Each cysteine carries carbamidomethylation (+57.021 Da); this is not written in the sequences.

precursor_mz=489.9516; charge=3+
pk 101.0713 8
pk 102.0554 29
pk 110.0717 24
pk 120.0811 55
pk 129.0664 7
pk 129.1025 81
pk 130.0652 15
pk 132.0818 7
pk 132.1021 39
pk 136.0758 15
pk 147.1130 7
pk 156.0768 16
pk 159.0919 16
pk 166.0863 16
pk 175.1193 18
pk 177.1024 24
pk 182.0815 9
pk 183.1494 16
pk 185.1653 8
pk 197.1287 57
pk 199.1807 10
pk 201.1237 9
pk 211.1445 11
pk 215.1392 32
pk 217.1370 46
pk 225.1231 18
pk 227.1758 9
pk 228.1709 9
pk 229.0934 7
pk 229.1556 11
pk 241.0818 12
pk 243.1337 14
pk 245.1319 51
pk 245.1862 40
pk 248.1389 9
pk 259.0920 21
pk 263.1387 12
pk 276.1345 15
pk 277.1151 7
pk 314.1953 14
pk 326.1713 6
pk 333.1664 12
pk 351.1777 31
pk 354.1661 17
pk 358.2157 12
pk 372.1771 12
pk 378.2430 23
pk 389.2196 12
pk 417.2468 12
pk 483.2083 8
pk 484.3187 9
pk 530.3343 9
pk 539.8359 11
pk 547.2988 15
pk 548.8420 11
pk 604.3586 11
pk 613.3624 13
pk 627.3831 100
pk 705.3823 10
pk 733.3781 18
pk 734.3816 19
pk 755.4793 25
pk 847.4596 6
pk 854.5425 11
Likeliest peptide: ELEELVKPLLER
Confidence in the match: confident
PTMs: none
Molecular formula: C66H114N16O21
Monoisotopic mass: 1466.8344 Da
Intensity explained: 32%
From protein: Heat shock protein homolog SSE1 (SSE1, P32589)
Position in protein: 305-316
Species: Saccharomyces cerevisiae
Peak assignments:
pk 101.0713 8 ?
pk 102.0554 29 a1
pk 110.0717 24 ?
pk 120.0811 55 ?
pk 129.0664 7 ?
pk 129.1025 81 ?
pk 130.0652 15 ?
pk 132.0818 7 ?
pk 132.1021 39 ?
pk 136.0758 15 ?
pk 147.1130 7 ?
pk 156.0768 16 ?
pk 159.0919 16 ?
pk 166.0863 16 ?
pk 175.1193 18 y1
pk 177.1024 24 ?
pk 182.0815 9 ?
pk 183.1494 16 ?
pk 185.1653 8 ?
pk 197.1287 57 ?
pk 199.1807 10 ?
pk 201.1237 9 ?
pk 211.1445 11 ?
pk 215.1392 32 a2
pk 217.1370 46 ?
pk 225.1231 18 b2-18
pk 227.1758 9 ?
pk 228.1709 9 ?
pk 229.0934 7 ?
pk 229.1556 11 ?
pk 241.0818 12 ?
pk 243.1337 14 b2
pk 245.1319 51 ?
pk 245.1862 40 ?
pk 248.1389 9 ?
pk 259.0920 21 ?
pk 263.1387 12 ?
pk 276.1345 15 ?
pk 277.1151 7 ?
pk 314.1953 14 y5^2+
pk 326.1713 6 ?
pk 333.1664 12 ?
pk 351.1777 31 ?
pk 354.1661 17 b3-18
pk 358.2157 12 ?
pk 372.1771 12 b3
pk 378.2430 23 y6^2+
pk 389.2196 12 ?
pk 417.2468 12 y3
pk 483.2083 8 b4-18
pk 484.3187 9 y8^2+
pk 530.3343 9 y4
pk 539.8359 11 y9-18^2+
pk 547.2988 15 ?
pk 548.8420 11 y9^2+
pk 604.3586 11 y10-18^2+
pk 613.3624 13 y10^2+
pk 627.3831 100 y5
pk 705.3823 10 ?
pk 733.3781 18 ?
pk 734.3816 19 ?
pk 755.4793 25 y6
pk 847.4596 6 ?
pk 854.5425 11 y7

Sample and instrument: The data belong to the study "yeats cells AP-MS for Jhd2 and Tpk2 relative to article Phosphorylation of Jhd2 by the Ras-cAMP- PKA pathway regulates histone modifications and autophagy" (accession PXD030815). Organism of origin: Saccharomyces cerevisiae. The sample: material: affinity-purified protein complexes from cell lysate; medium: YPD rich medium; time: grown to OD600 1.0; extract: anti-FLAG or IgG bead affinity purification, on-bead trypsin digest. Digestion was done with trypsin. The instrument was Q Exactive HF, and the fragmentation method was HCD.